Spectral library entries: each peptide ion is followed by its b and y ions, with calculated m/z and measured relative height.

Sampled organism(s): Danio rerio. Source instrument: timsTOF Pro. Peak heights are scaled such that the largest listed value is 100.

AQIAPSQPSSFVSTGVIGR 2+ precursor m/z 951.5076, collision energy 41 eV
200.103	40	b2
232.140	34	y2
313.187	100	b3
345.224	51	y3
384.224	82	b4
444.293	24	y4
481.277	23	b5
501.314	34	y5
568.309	28	b6
602.362	47	y6
689.394	38	y7
696.367	20	b7
788.462	34	y8
793.420	28	b8
880.452	9	b9
935.531	31	y9
967.484	8	b10
1022.563	8	y10
1109.595	8	y11
1206.648	16	y12
1213.621	8	b12
1334.706	11	y13

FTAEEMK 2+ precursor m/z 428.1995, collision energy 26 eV
249.123	8	b2
278.153	41	y2
320.160	20	b3
407.196	68	y3
449.203	5	b4
536.238	32	y4
578.246	10	b5
607.276	100	y5
708.323	60	y6

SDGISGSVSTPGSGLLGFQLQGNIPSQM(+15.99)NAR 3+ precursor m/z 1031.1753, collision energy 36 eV
260.088	43	b3
360.199	51	y3
373.172	25	b4
410.193	100	y7²⁺
460.204	11	b5
466.735	49	y8²⁺
507.234	64	y4
517.225	23	b6
523.756	40	y9²⁺
552.267	56	y10²⁺
604.257	23	b7
616.296	13	y11²⁺
635.293	42	y5
672.838	20	y12²⁺
703.326	25	b8
722.325	9	y6
736.867	48	y13²⁺
790.358	54	b9
810.402	25	y14²⁺
819.378	66	y7
838.912	12	y15²⁺
891.405	21	b10
895.454	37	y16²⁺
932.462	40	y8
1024.023	41	y19²⁺
1045.480	14	b12
1046.505	9	y9
1101.060	73	y21²⁺
1103.526	33	y10
1151.584	61	y22²⁺
1189.533	9	b14
1195.100	9	y23²⁺
1231.585	29	y11
1360.177	33	y27²⁺

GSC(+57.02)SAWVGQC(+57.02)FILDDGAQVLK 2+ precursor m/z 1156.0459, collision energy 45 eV
305.091	91	b3
359.265	51	y3
392.123	8	b4
463.161	17	b5
487.324	18	y4
558.361	17	y5
615.382	32	y6
649.240	40	b6
730.409	44	y7
748.308	100	b7
805.330	16	b8
845.436	44	y8
933.388	10	b9
958.520	50	y9
1071.604	9	y10
1218.673	28	y11
1240.487	39	b11
1353.571	17	b12
1563.784	8	y14

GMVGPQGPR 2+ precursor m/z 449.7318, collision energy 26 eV
272.172	6	y2
288.138	7	b3
329.193	34	y3
345.159	4	b4
457.252	15	y4
554.305	13	y5
611.326	100	y6
710.394	10	y7

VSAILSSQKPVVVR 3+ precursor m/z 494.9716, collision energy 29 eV
258.145	11	b3
274.187	25	y2
285.192	31	y5²⁺
349.240	33	y6²⁺
371.229	36	b4
373.256	48	y3
413.269	17	y7²⁺
456.785	34	y8²⁺
472.324	14	y4
500.301	28	y9²⁺
556.843	34	y10²⁺
569.377	100	y5
605.364	25	b12²⁺
613.385	27	y11²⁺
648.904	5	y12²⁺
692.420	35	y13²⁺
697.472	16	y6
825.531	7	y7
912.562	53	y8
914.531	17	b9
999.595	27	y9
1112.679	18	y10

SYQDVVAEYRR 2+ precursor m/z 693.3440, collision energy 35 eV
251.103	19	b2
331.220	14	y2
379.161	18	b3
494.188	46	b4
494.283	16	y3
593.257	11	b5
623.326	13	y4
692.325	19	b6
694.363	100	y5
763.362	11	b7
793.432	7	y6
892.405	20	b8
892.500	17	y7
1007.527	7	y8
1211.569	7	b10

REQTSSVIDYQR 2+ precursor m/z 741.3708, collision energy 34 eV
286.151	21	b2
414.210	17	b3
466.241	100	y3
515.257	15	b4
581.268	5	y4
602.289	4	b5
689.321	25	b6
694.352	21	y5
788.390	15	b7
880.452	10	y7
901.474	19	b8
967.484	4	y8
1016.501	19	b9
1068.532	14	y9